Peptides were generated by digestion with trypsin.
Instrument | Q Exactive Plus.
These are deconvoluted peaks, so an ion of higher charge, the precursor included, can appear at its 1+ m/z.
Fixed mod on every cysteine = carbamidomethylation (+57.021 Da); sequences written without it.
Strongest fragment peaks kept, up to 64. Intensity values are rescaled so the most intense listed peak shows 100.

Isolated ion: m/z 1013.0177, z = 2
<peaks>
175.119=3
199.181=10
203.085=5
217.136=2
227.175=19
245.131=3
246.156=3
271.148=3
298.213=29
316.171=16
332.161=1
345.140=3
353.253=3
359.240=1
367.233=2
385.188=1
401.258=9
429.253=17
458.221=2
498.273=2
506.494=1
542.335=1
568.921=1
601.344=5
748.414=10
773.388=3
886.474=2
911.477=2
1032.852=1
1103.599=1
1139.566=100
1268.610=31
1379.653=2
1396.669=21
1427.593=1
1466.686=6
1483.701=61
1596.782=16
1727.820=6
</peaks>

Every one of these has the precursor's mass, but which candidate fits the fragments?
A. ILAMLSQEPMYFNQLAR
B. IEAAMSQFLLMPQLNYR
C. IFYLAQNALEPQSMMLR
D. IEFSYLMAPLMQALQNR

Final answer: A, ILAMLSQEPMYFNQLAR. The matched b and y ions number 17 for A, 1 for B, 1 for C and 2 for D.

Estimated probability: 0.99
Peak annotations: 175.12 = y1 +R | 246.16 = y2 +A | 359.24 = y3 +L | 601.34 = y5 +NQ | 748.41 = y6 +F | 911.48 = y7 +Y | 1139.57 = y9 +PM | 1268.61 = y10 +E | 1396.67 = y11 +Q | 1483.70 = y12 +S | 1596.78 = y13 +L | 1727.82 = y14 +M | 227.18 = b2 +IL | 298.21 = b3 +A | 429.25 = b4 +M | 542.34 = b5 +L | 886.47 = b8 +SQE | 1379.65 = y11-NH3 | 1466.69 = y12-NH3 | 199.18 = a2 | 401.26 = a4 | 203.09 = AM internal | 217.14 = ML-CO internal | 245.13 = ML internal | 316.17 = LAM internal | 345.14 = SQE internal | 458.22 = LSQE internal